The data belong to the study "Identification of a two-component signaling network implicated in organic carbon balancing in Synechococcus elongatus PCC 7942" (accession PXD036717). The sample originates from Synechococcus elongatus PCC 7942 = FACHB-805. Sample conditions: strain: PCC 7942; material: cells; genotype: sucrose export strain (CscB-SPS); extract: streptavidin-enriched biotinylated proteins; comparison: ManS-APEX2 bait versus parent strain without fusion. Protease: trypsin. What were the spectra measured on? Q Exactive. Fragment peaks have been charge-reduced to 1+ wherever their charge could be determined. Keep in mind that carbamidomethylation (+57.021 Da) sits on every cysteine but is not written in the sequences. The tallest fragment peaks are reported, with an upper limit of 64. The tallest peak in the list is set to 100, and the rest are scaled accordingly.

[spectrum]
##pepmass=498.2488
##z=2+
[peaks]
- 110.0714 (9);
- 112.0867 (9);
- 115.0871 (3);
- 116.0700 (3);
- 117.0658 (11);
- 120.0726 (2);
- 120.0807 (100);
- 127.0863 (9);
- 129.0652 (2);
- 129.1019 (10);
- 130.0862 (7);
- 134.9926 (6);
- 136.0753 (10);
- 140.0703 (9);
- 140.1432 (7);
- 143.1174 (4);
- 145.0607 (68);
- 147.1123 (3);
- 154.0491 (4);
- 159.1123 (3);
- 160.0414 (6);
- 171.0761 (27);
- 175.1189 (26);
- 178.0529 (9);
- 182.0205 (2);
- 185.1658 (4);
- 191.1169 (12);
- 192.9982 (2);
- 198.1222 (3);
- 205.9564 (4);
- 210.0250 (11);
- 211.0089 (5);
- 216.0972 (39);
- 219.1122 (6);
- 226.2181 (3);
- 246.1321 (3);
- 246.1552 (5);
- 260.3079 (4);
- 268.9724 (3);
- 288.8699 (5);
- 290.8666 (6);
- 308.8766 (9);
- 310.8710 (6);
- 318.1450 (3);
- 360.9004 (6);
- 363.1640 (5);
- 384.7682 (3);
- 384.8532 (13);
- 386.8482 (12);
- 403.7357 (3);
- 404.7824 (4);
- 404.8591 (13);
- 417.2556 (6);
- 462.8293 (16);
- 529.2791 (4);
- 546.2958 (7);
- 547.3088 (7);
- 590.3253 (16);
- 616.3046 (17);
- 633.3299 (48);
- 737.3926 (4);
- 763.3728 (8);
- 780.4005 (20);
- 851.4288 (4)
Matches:
1. SGAFSEK[+43.0058]AR, 0.90
Calculated monoisotopic mass: 994.4832 Da; Intensity explained: 57%; Protein: Uncharacterized AAA domain-containing protein ycf46 (Synpcc7942_0417, Q31R70); Protein's organism: Synechococcus elongatus; Stretches of unproven order: S1-G2
Assigned peaks: {"112.0867": "R-NH3 immonium", "117.0658": "a2", "120.0807": "F immonium", "129.0652": "internal GA", "145.0607": "b2", "175.1189": "y1", "191.1169": "internal AF-CO", "216.0972": "b3", "219.1122": "internal AF", "246.1552": "y2", "363.1640": "b4", "417.2556": "y3", "529.2791": "y4-NH3", "546.2958": "y4", "616.3046": "y5-NH3", "633.3299": "y5", "763.3728": "y6-NH3", "780.4005": "y6", "851.4288": "y7"}